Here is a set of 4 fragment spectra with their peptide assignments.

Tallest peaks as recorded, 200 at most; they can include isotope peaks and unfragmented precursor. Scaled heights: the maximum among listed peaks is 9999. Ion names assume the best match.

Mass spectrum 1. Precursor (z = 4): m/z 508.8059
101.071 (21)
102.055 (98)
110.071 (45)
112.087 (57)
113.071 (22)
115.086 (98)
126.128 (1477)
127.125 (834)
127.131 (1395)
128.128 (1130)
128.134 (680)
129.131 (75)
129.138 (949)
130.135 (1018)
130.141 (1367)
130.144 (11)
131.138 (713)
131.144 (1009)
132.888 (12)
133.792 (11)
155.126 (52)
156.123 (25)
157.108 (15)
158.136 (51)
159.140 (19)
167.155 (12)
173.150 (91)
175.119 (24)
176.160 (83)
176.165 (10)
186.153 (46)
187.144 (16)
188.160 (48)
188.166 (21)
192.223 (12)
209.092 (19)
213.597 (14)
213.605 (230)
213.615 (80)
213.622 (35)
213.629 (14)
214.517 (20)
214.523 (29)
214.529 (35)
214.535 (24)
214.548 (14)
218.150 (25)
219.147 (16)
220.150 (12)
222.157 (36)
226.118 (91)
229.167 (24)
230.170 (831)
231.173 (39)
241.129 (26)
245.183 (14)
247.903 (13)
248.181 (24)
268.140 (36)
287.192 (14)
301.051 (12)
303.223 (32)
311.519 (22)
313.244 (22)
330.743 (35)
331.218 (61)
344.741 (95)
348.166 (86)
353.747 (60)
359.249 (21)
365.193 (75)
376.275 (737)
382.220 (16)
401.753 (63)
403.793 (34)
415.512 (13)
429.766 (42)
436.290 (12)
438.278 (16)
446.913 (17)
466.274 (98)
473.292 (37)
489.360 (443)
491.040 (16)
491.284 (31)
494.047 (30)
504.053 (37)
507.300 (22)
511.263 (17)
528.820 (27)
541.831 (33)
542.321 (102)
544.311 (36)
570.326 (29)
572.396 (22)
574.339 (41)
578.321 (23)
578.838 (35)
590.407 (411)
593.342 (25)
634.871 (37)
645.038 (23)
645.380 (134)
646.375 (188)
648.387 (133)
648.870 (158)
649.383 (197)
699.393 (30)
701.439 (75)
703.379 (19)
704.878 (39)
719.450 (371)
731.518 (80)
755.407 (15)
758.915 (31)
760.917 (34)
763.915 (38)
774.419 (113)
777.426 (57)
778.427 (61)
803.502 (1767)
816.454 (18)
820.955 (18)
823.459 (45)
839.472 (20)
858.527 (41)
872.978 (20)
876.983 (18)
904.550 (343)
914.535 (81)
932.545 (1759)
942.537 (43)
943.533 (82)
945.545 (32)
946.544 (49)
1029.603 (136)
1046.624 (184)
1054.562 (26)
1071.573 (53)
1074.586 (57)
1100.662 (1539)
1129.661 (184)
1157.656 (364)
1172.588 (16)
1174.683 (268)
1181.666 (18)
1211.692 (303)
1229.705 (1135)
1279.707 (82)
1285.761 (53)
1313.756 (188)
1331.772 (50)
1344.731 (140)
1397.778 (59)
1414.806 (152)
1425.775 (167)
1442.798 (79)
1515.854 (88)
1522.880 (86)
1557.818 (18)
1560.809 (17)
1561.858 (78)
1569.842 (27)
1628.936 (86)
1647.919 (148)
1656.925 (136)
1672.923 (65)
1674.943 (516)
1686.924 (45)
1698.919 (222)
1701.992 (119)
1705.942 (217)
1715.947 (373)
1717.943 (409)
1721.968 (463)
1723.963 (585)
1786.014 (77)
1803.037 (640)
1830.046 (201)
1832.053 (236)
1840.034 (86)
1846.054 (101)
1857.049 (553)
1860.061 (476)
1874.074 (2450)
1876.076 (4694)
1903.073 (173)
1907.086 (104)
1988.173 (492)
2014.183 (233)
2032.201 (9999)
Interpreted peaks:
376.275 → y1+ +K(tmt)
489.360 → y2+ +L
245.183 → y2++
590.407 → y3+ +T
719.450 → y4+ +E
438.278 → y5++ +R
1100.662 → y7+ +PQ
1229.705 → y8+ +E
1344.731 → y9+ +D
1701.992 → y10+ +K(tmt)
331.218 → b1+ +(tmt)-T
344.741 → b2++ +K(tmt)
803.502 → b3+ +D
932.545 → b4+ +E
1029.603 → b5+ +P
1157.656 → b6+ +Q
1313.756 → b7+ +R
1442.798 → b8+ +E
1656.925 → b10+ +TL
359.249 → y1-NH3+
572.396 → y3-H2O+
287.192 → y3-NH3++
701.439 → y4-H2O+
858.527 → y5-NH3+
429.766 → y5-NH3++
541.831 → y7-H2O++
542.321 → y7-NH3++
1211.692 → y8-H2O+
914.535 → b4-H2O+
570.326 → b6-H2O++
648.870 → b7-NH3++
1425.775 → b8-NH3+
763.915 → b9-NH3++
303.223 → a1+
904.550 → a4+
1129.661 → a6+
1285.761 → a7+
1414.806 → a8+
1628.936 → a10+
2032.201 → precursor+
382.220 → internal-PQR
511.263 → internal-EPQR
101.071 → Q immonium
102.055 → E immonium
112.087 → R-NH3 immonium
230.170 → tag ion
126.128 → reporter
127.125 → reporter
127.131 → reporter
128.128 → reporter
128.134 → reporter
129.131 → reporter
129.138 → reporter
130.135 → reporter
130.141 → reporter
130.144 → reporter
131.138 → reporter
131.144 → reporter
231.173 → tag ion isotope
Candidate: (tmt)-TK(tmt)DEPQRETLK(tmt) - 99%
Mass error: +0.6 ppm; Bonds covered: 10 of 10; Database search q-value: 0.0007; Observed mass: 2031.194 Da

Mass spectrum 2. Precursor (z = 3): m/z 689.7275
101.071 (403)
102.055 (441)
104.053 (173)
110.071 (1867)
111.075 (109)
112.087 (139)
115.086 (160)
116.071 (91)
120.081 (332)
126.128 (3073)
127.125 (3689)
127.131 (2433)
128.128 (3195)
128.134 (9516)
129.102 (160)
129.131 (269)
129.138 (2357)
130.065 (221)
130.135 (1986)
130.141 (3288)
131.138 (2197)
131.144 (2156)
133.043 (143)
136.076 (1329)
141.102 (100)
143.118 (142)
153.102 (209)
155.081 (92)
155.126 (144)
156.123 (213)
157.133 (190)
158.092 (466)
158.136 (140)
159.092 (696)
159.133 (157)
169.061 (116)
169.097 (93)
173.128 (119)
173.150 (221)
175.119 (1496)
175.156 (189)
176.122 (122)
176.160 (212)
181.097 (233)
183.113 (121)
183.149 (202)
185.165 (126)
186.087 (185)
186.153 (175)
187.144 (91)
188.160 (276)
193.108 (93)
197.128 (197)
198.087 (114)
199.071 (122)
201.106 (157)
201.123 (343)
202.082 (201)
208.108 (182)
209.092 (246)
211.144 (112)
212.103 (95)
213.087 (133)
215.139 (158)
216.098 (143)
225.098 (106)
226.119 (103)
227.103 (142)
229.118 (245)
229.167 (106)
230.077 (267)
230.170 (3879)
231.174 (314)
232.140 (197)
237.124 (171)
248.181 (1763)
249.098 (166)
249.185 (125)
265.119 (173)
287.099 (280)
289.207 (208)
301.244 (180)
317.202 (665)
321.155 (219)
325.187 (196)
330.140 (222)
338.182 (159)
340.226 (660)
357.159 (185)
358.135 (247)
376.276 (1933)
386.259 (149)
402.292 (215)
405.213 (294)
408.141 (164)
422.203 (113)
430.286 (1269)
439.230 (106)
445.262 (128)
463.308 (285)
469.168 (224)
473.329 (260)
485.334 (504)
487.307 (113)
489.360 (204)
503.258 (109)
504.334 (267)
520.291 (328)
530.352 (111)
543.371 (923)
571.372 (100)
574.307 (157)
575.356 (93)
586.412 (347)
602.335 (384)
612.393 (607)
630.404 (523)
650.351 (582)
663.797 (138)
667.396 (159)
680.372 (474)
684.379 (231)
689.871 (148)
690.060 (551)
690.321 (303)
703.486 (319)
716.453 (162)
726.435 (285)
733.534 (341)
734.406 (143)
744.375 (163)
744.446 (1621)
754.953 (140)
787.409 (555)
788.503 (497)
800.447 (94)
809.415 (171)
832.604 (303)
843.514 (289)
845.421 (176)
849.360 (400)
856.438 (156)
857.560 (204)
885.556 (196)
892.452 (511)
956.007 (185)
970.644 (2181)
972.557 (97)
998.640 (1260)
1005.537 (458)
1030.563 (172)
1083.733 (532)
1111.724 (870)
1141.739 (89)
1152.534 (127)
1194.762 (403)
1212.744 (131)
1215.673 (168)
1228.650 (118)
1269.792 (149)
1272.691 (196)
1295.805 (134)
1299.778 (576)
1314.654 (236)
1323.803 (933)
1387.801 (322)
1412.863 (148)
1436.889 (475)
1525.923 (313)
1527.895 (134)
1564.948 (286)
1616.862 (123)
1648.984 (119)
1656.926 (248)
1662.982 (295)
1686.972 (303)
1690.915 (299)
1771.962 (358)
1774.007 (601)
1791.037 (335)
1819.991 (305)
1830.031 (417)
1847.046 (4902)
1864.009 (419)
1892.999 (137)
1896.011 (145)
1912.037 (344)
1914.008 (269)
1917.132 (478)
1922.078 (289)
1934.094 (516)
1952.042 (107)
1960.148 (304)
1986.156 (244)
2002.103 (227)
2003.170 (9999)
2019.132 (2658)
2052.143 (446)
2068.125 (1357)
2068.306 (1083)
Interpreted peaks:
175.119 → y1+ +R
338.182 → y2+ +Y
439.230 → y3+ +T
680.372 → y5+ +LQ
809.415 → y6+ +E
405.213 → y6++
317.202 → b1+ +(tmt)-S
788.503 → b4+ +GK(tmt)G
885.556 → b5+ +P
998.640 → b6+ +I
1111.724 → b7+ +L
1387.801 → b9+ +M(ox)E
158.092 → y1-NH3+
321.155 → y2-NH3+
422.203 → y3-NH3+
892.452 → y7-CH4SO+
1005.537 → y8-CH4SO+
1215.673 → y10-CH4SO+
1272.691 → y11-CH4SO+
1686.972 → y13-CH4SO+
1194.762 → b8-CH4SO+
1323.803 → b9-CH4SO+
1436.889 → b10-CH4SO+
1564.948 → b11-CH4SO+
289.207 → a1+
703.486 → a3+
857.560 → a5+
970.644 → a6+
1083.733 → a7+
101.071 → Q immonium
102.055 → E immonium
104.053 → M immonium
112.087 → R-NH3 immonium
136.076 → Y immonium
230.170 → tag ion
126.128 → reporter
127.125 → reporter
127.131 → reporter
128.128 → reporter
128.134 → reporter
129.131 → reporter
129.138 → reporter
130.135 → reporter
130.141 → reporter
131.138 → reporter
131.144 → reporter
176.122 → y1+ isotope
231.174 → tag ion isotope
Candidate: (tmt)-SGK(tmt)GPILM(ox)ELQTYR - 90%
Mass error: +0.3 ppm; Bonds covered: 10 of 13; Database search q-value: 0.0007; Observed mass: 2066.161 Da

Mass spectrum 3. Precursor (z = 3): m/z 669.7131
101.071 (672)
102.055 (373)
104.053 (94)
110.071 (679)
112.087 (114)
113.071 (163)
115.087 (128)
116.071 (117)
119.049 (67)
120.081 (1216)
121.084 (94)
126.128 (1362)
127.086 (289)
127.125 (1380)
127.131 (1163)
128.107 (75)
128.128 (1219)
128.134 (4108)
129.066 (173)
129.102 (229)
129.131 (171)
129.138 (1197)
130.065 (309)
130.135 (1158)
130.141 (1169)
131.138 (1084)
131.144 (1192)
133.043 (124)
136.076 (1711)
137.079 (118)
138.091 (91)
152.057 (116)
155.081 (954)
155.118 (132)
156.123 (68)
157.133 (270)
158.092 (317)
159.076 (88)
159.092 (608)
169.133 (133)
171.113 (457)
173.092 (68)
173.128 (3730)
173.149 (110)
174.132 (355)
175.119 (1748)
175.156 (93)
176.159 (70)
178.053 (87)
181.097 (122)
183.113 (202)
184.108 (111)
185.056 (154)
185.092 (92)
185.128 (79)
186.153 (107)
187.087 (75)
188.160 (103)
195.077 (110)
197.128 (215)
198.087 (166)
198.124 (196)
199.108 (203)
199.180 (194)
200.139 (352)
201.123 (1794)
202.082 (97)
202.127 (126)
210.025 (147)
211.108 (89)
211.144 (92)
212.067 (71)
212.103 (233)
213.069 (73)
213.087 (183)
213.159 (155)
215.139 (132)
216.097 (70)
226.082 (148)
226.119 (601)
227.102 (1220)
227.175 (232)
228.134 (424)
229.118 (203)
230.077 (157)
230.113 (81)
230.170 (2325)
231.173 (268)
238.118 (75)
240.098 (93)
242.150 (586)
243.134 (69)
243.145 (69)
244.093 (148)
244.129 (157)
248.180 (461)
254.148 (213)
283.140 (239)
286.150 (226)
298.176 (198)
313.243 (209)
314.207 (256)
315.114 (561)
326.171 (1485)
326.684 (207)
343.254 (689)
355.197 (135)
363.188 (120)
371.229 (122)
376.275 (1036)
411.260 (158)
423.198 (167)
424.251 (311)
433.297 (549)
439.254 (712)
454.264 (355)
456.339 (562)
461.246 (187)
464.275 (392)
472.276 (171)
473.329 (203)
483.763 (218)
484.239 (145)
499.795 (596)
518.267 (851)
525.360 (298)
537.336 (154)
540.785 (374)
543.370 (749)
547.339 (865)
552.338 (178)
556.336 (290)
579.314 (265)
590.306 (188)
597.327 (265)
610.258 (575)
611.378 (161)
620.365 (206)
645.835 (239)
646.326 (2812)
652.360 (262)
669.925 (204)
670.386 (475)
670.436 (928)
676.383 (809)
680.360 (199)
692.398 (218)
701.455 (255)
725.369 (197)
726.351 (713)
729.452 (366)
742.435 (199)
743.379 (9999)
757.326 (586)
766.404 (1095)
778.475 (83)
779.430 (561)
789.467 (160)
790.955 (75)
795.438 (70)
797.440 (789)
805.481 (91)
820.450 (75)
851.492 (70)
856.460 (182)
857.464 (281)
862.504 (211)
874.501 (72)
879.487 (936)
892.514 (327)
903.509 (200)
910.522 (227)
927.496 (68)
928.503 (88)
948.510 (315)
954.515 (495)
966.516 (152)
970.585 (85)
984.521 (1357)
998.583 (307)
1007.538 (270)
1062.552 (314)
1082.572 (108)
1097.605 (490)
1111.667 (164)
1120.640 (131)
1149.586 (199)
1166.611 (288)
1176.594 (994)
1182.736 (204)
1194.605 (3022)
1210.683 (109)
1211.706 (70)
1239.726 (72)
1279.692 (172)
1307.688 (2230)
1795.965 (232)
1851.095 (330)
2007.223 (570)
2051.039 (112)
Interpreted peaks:
376.275 → y1+ +K(tmt)
433.297 → y2+ +G
547.339 → y4+ +GG
797.440 → y6+ +YS
910.522 → y7+ +L
1097.605 → b8+
1210.683 → b9+ +L
779.430 → y6-H2O+
892.514 → y7-H2O+
795.438 → y13-H2O++
101.071 → Q immonium
136.076 → Y immonium
230.170 → tag ion
126.128 → reporter
127.125 → reporter
127.131 → reporter
128.128 → reporter
128.134 → reporter
129.131 → reporter
129.138 → reporter
130.135 → reporter
130.141 → reporter
131.138 → reporter
131.144 → reporter
137.079 → Y immonium isotope
231.173 → tag ion isotope
Candidate: (tmt)-GLVQNIDQLYSGGGK(tmt) - 85%; alternatively none of these - 15%
Mass error: -1.4 ppm; Bonds covered: 5 of 14; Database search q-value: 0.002; Observed mass: 2006.117 Da

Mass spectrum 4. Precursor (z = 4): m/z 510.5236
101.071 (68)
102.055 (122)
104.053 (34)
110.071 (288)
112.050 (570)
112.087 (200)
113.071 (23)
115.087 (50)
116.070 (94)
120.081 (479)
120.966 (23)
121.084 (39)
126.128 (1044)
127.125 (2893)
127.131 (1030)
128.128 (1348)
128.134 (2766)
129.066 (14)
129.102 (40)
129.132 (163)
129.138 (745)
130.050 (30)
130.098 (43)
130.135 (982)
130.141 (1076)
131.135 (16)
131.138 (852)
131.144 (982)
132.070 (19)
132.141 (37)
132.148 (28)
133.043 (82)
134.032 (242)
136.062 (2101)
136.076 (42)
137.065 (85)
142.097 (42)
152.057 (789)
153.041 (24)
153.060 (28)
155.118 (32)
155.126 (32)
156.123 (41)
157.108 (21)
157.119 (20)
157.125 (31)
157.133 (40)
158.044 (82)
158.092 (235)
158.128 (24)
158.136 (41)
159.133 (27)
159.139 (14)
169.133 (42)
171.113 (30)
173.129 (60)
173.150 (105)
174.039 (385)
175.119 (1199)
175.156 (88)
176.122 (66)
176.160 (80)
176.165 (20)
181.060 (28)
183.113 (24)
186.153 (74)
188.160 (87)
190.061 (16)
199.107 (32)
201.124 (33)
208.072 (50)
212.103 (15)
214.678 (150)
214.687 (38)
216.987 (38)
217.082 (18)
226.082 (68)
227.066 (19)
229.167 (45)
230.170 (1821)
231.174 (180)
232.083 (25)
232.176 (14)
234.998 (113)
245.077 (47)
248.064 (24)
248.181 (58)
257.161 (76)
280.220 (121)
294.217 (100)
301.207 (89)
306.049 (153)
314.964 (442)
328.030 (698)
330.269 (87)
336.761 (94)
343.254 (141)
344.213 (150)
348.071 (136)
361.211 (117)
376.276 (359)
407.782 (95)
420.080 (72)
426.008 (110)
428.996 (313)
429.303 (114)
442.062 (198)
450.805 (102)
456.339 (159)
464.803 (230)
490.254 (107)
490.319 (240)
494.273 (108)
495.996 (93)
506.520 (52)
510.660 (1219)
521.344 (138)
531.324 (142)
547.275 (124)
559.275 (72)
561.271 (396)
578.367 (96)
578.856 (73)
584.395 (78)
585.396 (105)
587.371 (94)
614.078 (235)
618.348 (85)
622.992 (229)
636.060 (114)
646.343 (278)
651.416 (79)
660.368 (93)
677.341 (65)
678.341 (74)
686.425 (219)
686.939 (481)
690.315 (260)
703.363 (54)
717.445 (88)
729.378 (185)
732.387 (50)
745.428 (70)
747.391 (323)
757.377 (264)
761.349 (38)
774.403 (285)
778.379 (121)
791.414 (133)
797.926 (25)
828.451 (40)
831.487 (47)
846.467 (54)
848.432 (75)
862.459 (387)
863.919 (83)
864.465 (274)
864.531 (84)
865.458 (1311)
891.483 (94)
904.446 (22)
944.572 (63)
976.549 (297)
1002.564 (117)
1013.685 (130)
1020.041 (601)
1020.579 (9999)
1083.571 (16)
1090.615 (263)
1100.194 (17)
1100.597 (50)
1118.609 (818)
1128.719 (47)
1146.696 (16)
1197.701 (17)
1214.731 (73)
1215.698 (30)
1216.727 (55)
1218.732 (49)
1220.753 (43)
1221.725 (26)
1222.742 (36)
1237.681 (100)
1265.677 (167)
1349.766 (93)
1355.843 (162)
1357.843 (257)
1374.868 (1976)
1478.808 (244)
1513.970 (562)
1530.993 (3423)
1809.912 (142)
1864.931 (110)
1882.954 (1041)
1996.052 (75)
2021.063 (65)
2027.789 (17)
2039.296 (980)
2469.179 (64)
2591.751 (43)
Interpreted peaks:
175.119 → y1+ +R
774.403 → y6+
1349.766 → y9+ +AK(tmt)F
1478.808 → y10+ +E
561.271 → b3+ +(tmt)-SED
690.315 → b4+ +E
761.349 → b5+ +A
1118.609 → b6+ +K(tmt)
1265.677 → b7+ +F
732.387 → b9++ +PT
157.108 → y1-H2O+
158.092 → y1-NH3+
559.275 → y4-NH3+
757.377 → y6-NH3+
904.446 → y7-NH3+
1100.597 → b6-H2O+
1090.615 → a6+
1237.681 → a7+
1020.041 → precursor++
102.055 → E immonium
104.053 → M immonium
112.087 → R-NH3 immonium
120.081 → F immonium
230.170 → tag ion
126.128 → reporter
127.125 → reporter
127.131 → reporter
128.128 → reporter
128.134 → reporter
129.132 → reporter
129.138 → reporter
130.135 → reporter
130.141 → reporter
131.135 → reporter
131.138 → reporter
131.144 → reporter
121.084 → F immonium isotope
132.141 → reporter isotope
132.148 → reporter isotope
176.122 → y1+ isotope
231.174 → tag ion isotope
232.176 → tag ion 2nd isotope
Candidate: (tmt)-SEDEAK(tmt)FPTMNRR - 90%
Mass error: -0.9 ppm; Bonds covered: 7 of 12; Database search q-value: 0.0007; Observed mass: 2038.065 Da

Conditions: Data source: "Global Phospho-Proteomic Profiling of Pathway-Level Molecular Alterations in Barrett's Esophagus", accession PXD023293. Source organism: Homo sapiens. Proteolysis: trypsin. MS instrument: Q Exactive HF-X. Processing: isotope clusters collapsed and converted to charge 1; other peaks left as measured.